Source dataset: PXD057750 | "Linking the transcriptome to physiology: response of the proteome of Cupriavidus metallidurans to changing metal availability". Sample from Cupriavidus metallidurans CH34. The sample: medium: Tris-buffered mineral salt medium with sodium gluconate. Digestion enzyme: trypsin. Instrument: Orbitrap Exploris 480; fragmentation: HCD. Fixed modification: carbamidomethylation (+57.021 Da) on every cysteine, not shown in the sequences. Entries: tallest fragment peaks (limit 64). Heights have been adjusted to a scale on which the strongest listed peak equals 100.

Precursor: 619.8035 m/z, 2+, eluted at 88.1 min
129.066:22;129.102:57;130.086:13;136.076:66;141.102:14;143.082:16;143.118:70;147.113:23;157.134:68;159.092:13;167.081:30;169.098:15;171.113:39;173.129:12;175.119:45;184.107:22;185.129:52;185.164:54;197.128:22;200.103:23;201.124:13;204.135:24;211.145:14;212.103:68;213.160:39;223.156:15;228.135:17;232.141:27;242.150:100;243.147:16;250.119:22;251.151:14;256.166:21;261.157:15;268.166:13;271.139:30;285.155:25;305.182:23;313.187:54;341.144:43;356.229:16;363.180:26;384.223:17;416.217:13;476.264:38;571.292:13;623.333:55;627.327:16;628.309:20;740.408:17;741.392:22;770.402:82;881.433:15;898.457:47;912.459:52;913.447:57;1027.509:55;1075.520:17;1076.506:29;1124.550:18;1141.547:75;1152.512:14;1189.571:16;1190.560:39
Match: PNEQFFLMGR 99%
Share of listed intensity explained: 29%; Protein's organism: Cupriavidus metallidurans; Precursor neutral mass: 1237.592 Da; Stretches of unproven order: none
Annotated peaks: y1 (175.119); a2 (184.107); b2 (212.103); y2 (232.141); b3 (341.144); y3 (363.180); y4 (476.264); y5 (623.333); y6 (770.402); y7-NH3 (881.433); y7 (898.457); y8 (1027.509); y9 (1141.547)